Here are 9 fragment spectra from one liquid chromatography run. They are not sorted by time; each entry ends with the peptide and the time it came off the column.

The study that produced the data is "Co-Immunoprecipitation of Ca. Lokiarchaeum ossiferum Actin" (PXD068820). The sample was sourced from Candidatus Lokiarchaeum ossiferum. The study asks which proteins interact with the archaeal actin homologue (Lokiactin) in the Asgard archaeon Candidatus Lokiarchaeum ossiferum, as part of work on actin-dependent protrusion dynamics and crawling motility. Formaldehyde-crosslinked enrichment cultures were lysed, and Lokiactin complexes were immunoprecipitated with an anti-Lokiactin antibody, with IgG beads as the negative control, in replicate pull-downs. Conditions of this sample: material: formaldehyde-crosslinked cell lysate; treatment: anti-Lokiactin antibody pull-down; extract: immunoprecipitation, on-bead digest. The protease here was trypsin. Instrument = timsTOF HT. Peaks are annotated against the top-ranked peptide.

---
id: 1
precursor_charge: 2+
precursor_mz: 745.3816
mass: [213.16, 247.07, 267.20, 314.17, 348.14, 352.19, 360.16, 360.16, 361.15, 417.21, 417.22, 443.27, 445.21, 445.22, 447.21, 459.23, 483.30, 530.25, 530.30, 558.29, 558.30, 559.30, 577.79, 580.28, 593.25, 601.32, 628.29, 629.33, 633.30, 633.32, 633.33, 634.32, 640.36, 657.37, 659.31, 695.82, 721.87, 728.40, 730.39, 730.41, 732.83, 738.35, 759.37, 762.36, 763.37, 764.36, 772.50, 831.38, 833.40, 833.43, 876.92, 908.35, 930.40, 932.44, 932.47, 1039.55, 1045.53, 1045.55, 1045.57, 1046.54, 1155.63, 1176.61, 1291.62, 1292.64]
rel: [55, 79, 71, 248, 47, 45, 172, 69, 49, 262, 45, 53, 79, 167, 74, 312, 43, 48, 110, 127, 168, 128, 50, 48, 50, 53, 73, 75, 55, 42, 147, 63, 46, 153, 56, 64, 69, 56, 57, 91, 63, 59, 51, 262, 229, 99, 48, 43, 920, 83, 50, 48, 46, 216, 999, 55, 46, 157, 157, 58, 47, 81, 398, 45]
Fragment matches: 314.17 is b3, 360.16 is DMI internal, 417.21 is a4, 445.22 is b4, 459.23 is VDMI internal, 530.30 is a5, 558.29 is b5, 580.28 is y10-NH3 2+, 633.32 is y5, 657.37 is b6, 728.40 is b7, 762.36 is y6, 833.40 is y7, 932.47 is y8, 1039.55 is b10-H2O, 1045.55 is y9, 1176.61 is y10, 1291.62 is y11
Leading candidate: VVDMIVAESLEER
Match probability: 99%
RT (min): 47.5

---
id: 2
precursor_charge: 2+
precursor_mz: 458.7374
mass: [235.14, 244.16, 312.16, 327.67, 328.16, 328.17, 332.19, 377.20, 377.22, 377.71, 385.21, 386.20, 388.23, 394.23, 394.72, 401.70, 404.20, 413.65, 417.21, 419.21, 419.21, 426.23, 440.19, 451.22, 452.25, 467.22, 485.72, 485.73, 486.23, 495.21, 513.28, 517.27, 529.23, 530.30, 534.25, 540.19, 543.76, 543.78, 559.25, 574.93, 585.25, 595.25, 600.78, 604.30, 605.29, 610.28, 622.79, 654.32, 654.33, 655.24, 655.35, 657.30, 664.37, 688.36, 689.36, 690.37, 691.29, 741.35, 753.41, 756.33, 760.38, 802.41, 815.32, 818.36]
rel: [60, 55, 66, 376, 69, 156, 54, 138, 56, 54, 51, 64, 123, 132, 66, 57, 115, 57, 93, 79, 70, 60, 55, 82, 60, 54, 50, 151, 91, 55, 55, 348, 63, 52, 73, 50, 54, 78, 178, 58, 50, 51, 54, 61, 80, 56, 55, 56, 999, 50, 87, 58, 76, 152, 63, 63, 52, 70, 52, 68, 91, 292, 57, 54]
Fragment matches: 235.14 is a2, 327.67 is y5 2+, 377.20 is y6 2+, 388.23 is y3, 517.27 is y4, 529.23 is b4, 654.33 is y5, 753.41 is y6
Leading candidate: YVHEVNR
Match probability: 90%
RT (min): 12.4

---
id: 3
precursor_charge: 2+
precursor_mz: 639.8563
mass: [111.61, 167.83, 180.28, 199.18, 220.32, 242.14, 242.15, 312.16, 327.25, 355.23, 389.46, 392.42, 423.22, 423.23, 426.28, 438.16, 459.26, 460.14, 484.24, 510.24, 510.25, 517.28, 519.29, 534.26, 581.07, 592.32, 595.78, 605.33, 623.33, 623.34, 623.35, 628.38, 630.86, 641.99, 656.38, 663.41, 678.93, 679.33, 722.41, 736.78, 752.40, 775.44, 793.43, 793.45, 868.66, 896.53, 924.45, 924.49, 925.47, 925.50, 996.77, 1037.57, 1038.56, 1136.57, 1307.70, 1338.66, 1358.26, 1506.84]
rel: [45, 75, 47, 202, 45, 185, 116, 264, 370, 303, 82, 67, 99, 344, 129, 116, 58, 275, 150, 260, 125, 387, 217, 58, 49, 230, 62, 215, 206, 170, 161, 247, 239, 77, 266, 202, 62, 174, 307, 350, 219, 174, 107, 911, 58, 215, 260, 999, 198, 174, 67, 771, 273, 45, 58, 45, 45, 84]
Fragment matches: 242.15 is b3, 355.23 is b4, 423.23 is y3, 510.25 is y4, 519.29 is y9 2+, 605.33 is y5-H2O, 623.34 is y5, 628.38 is a7, 630.86 is precursor-H2O 2+, 656.38 is b7, 722.41 is y6, 775.44 is y7-H2O, 793.45 is y7, 924.49 is y8, 1037.57 is y9
Leading candidate: GAIIMAVLSEFK
Match probability: 99%
RT (min): 64.9

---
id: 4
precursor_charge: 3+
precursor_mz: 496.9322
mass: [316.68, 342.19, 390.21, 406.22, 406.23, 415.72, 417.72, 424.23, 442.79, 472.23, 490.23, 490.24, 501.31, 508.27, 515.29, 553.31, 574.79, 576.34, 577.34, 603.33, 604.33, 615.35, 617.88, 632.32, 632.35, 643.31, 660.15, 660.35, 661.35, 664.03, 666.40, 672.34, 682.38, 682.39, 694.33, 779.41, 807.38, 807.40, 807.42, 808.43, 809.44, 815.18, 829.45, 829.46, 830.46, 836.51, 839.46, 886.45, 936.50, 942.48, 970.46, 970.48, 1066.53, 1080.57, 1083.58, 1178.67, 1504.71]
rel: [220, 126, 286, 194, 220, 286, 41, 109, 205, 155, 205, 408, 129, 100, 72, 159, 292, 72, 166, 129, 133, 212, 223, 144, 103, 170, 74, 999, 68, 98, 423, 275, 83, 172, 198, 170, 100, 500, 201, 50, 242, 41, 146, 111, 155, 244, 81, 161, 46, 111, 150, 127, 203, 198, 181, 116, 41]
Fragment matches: 406.22 is y7-H2O 2+, 406.23 is y4, 424.23 is FYL internal, 472.23 is b4-H2O, 490.24 is b4, 501.31 is y5-H2O, 603.33 is b5, 643.31 is b6-NH3, 660.35 is b6, 682.38 is y6, 807.42 is b7, 829.45 is y7, 970.48 is b8, 1066.53 is b9-NH3, 1083.58 is b9
Leading candidate: ERGFLGFYLTSAK
Match probability: 99%
RT (min): 50.4

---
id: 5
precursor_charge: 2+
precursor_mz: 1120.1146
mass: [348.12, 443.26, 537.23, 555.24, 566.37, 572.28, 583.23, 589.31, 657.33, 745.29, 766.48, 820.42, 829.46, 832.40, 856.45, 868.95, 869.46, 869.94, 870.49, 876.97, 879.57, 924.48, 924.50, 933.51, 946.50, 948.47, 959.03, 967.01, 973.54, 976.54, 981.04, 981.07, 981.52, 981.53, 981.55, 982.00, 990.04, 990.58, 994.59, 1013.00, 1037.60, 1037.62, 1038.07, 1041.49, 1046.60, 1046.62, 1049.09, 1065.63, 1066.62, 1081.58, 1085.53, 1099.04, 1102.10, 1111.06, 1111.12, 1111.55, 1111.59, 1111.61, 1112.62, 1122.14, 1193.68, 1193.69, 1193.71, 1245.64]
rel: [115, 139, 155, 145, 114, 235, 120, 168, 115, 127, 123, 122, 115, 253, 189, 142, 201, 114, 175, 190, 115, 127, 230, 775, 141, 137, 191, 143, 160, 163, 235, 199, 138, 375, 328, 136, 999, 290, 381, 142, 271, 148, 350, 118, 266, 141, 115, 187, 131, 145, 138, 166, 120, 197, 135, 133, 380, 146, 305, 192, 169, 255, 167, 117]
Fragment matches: 566.37 is b5, 766.48 is b7, 832.40 is y7, 879.57 is b8, 924.50 is b17-H2O 2+, 933.51 is b17 2+, 981.04 is b18-H2O 2+, 981.53 is b18-NH3 2+, 990.04 is b18 2+, 994.59 is b9, 1038.07 is b19-NH3 2+, 1046.60 is b19 2+, 1065.63 is b10, 1111.12 is precursor-H2O 2+, 1111.61 is precursor-NH3 2+, 1193.69 is b11, 1245.64 is y11
Leading candidate: ILKPNTVLDAQTLNENTIIE
Match probability: 99%
RT (min): 51.4

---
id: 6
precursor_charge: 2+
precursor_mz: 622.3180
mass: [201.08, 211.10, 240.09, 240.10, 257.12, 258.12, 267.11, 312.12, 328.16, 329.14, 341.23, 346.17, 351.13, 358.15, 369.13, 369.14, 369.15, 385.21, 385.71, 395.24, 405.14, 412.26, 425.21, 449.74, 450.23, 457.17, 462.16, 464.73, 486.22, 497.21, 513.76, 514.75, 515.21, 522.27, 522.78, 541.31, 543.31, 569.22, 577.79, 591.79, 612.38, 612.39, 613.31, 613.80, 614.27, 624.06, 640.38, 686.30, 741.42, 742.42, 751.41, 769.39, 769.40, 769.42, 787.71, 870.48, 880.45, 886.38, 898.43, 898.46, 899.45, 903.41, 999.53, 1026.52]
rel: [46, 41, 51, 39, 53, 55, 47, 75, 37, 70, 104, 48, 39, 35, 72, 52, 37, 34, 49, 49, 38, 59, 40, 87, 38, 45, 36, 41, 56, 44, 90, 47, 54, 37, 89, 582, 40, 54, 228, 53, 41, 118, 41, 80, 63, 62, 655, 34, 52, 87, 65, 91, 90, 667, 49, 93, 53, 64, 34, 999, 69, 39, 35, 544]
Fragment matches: 329.14 is y3-NH3, 341.23 is b3, 346.17 is y3, 385.21 is AIAE internal, 395.24 is b4-NH3, 412.26 is b4, 449.74 is b8 2+, 486.22 is VEEQ internal, 513.76 is b9 2+, 515.21 is EEQQ internal, 541.31 is b5, 577.79 is b10 2+, 613.31 is precursor-H2O 2+, 613.80 is precursor-NH3 2+, 640.38 is b6, 686.30 is y6-NH3, 751.41 is b7-H2O, 769.42 is b7, 880.45 is b8-H2O, 886.38 is y8-NH3, 898.46 is b8, 903.41 is y8, 1026.52 is b9
Leading candidate: RAIAEVEEQQA
Match probability: 99%
RT (min): 23.9

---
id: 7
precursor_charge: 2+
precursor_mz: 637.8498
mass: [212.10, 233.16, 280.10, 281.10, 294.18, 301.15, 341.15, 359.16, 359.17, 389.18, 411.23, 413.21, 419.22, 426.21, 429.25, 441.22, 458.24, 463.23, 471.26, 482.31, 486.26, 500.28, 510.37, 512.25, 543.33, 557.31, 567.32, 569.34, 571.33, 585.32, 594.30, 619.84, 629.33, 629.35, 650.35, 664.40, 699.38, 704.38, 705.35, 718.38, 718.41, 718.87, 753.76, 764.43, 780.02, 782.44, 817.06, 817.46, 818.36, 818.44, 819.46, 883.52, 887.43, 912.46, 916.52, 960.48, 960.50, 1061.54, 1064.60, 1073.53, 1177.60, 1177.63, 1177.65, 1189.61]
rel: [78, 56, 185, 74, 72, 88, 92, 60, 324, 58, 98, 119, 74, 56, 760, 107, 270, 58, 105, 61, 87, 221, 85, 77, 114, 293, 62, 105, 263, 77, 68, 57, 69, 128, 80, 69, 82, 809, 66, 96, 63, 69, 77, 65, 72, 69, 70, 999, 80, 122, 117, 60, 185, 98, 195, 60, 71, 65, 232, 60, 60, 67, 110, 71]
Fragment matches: 212.10 is b2, 359.17 is b3, 429.25 is y5, 441.22 is b4-NH3, 458.24 is b4, 500.28 is y6, 543.33 is a5, 557.31 is y7, 571.33 is b5, 629.33 is precursor-NH3 2+, 704.38 is y8, 817.46 is y9, 916.52 is y10, 1177.63 is y12
Leading candidate: PNFVLFGAPGAGK
Match probability: 99%
RT (min): 50.0

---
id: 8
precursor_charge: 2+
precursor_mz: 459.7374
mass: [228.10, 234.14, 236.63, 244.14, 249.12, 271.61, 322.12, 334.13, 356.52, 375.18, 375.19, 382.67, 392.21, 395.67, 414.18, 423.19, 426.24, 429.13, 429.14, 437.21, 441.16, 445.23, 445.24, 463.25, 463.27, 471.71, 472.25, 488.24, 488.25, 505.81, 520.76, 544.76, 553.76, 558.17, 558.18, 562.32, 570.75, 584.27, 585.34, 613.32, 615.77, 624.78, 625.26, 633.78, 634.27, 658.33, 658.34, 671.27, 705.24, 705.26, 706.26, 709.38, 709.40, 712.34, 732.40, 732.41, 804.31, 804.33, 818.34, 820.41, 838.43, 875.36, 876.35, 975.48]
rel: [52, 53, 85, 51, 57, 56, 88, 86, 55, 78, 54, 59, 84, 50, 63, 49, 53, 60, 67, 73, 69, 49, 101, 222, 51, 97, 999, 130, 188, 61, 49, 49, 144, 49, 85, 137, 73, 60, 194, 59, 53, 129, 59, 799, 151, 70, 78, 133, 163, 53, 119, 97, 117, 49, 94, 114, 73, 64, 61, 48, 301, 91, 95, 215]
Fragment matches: 236.63 is y4 2+, 472.25 is y4, 585.34 is y5, 732.41 is y6
Leading candidate: DAFIPEAR
Match probability: 99%
RT (min): 33.2

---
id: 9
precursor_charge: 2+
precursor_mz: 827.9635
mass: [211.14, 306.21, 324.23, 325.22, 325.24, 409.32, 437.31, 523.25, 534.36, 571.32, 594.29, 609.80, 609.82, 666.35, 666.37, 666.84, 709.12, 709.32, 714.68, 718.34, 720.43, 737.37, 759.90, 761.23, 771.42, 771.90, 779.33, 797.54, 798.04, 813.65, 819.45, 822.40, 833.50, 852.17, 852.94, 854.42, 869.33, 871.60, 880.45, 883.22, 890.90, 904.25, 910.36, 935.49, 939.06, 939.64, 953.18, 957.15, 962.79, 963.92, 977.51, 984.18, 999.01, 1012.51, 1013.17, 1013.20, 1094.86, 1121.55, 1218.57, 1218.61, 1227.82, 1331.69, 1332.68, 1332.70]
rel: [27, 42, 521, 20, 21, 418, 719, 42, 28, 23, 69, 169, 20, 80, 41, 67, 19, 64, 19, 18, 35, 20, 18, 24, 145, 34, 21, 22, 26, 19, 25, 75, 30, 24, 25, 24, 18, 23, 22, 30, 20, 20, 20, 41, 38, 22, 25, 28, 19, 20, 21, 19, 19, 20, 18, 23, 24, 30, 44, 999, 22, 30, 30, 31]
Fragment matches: 211.14 is b2, 306.21 is b3-H2O, 324.23 is b3, 409.32 is a4, 437.31 is b4, 523.25 is y5, 534.36 is b5, 594.29 is y6, 609.80 is y12 2+, 666.35 is y13 2+, 709.32 is y7, 720.43 is b7, 771.42 is y15 2+, 819.45 is precursor-NH3 2+, 822.40 is y8, 833.50 is b8, 935.49 is y9, 1121.55 is y11, 1218.61 is y12, 1331.69 is y13, 1332.70 is y13 13C
Leading candidate: LPLIPGEIIDASAMSK
Match probability: 99%
RT (min): 58.7